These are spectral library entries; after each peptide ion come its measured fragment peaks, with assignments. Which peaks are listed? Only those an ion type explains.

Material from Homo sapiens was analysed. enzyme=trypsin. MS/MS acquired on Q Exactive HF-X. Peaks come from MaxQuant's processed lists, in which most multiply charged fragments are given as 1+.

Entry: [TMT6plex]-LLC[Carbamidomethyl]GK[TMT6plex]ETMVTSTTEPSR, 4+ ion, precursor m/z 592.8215
102.055/13 immonium E;
104.053/12 immonium M;
112.087/5 immonium R-NH3;
133.044/12 immonium C(cam);
158.093/6 y1-NH3;
171.077/6 int(TS-H2O);
175.120/29 y1;
185.093/8 int(PS);
189.088/5 int(TS);
201.124/8 int(VT);
203.103/4 int(TT);
230.171/100 intact tag;
231.098/4 int(ET);
315.260/5 a1;
342.178/15 y3-NH3;
343.255/16 b1;
359.205/44 y3;
456.340/15 b2;
488.248/8 y4;
589.296/20 y5;
673.389/6 b4;
690.345/14 y6;
777.375/14 y7;
878.425/16 y8;
1030.652/39 b5;
1131.697/8 a6;
1159.695/47 b6;
1232.750/21 a7;
1242.731/21 b7-H2O;
1260.743/72 b7;
1363.788/29 a8;
1391.784/62 b8;
1490.850/13 b9
ID confidence: 0.99

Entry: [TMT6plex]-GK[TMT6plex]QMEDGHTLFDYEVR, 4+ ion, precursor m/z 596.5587
102.055/5 immonium E;
110.072/100 immonium H;
112.087/4 immonium R-NH3;
120.081/14 immonium F;
136.076/14 immonium Y;
158.093/5 y1-NH3;
167.093/6 int(GH-CO);
175.119/28 y1;
195.088/8 int(GH);
230.171/56 intact tag;
257.162/3 y2-NH3;
274.188/26 y2;
293.114/3 int(YE);
386.759/5 b3++;
403.231/4 y3;
408.141/3 int(DYE);
452.278/5 b4++;
566.295/27 y4;
681.321/9 y5;
828.392/25 y6;
941.475/14 y7;
1032.594/9 b5;
1042.523/5 y8;
1147.621/72 b6;
1176.646/4 a7;
1204.642/96 b7;
1313.706/55 a8;
1341.706/16 b8;
1414.754/7 a9;
1424.737/11 b9-H2O;
1442.750/10 b9;
1799.919/4 b12-H2O;
1817.929/6 b12
ID confidence: 0.99